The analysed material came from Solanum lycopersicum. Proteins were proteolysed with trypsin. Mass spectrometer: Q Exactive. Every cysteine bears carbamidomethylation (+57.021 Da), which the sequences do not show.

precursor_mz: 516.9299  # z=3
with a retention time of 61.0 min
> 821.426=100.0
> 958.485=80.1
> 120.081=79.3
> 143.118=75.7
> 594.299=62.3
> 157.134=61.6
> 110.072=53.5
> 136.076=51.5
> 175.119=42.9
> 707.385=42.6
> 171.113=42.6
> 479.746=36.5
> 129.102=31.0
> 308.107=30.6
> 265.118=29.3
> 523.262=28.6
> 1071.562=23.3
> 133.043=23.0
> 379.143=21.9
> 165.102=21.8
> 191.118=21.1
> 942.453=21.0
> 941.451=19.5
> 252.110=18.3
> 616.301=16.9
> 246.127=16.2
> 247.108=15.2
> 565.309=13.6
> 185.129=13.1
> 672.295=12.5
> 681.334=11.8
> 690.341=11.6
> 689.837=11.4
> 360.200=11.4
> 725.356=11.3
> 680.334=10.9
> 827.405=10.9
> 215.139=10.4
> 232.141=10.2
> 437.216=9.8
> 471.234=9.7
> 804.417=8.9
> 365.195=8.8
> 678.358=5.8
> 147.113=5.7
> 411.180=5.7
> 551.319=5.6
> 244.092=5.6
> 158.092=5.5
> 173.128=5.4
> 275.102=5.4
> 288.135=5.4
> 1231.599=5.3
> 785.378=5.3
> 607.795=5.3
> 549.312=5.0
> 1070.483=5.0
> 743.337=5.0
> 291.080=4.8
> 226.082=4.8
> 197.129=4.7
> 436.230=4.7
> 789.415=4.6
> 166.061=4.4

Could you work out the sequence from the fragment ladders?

The neutral mass of the precursor (m/z 516.9299, 3+) is 1547.768 Da.

Here is the y series, read from the C-terminus and starting from water plus a proton (19.018):
y1 175.119: +156.101 = R
y2 232.141: +57.022 = G
y3 360.200: +128.059 = Q
y4 523.262: +163.062 = Y
y5 594.299: +71.037 = A
y6 707.385: +113.086 = L/I
y7 821.426: +114.041 = N
y8 958.485: +137.059 = H
y9 1071.562: +113.077 = L/I
y10 1231.599: +160.037 = C(+57.02)
Subtract the last y ion from the whole peptide (MH+): 317.18 = residues left unassigned

Putting the steps together: {317.18}CLHNLAYQGR. This is not a full sequence. I and L are not distinguished.

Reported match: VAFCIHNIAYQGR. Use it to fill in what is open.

- VAF: calculated 317.174, observed 317.18
Total: 1547.767 Da calculated, 1547.768 Da from the precursor.

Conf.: very high, 99%
Peak labels: 110.072 [imm. H], 120.081 [imm. F], 133.043 [imm. C(cam)], 136.076 [imm. Y], 143.118 [a2], 158.092 [y1-NH3], 171.113 [b2], 175.119 [y1], 232.141 [y2], 252.110 [int(HN)], 308.107 [int(FC)], 360.200 [y3], 365.195 [int(IHN)], 379.143 [int(AFC)], 411.180 [int(CIH)], 436.230 [int(HNIA)], 471.234 [y8-NH3^2], 479.746 [y8^2], 523.262 [y4], 594.299 [y5], 607.795 [y10-NH3^2], 616.301 [y10^2], 689.837 [y11^2], 690.341 [y11^2 13C], 707.385 [y6], 725.356 [y12^2], 821.426 [y7], 941.451 [y8-NH3], 942.453 [y8-NH3 13C], 958.485 [y8], 1071.562 [y9], 1231.599 [y10]
Looks chimeric with: ALEYENFDKFDR, 3+, precursor 516.24. Ions: 185.129 [b2], 437.216 [y3], 565.309 [y4], 680.334 [y5], 827.405 [y6], 1070.483 [y8]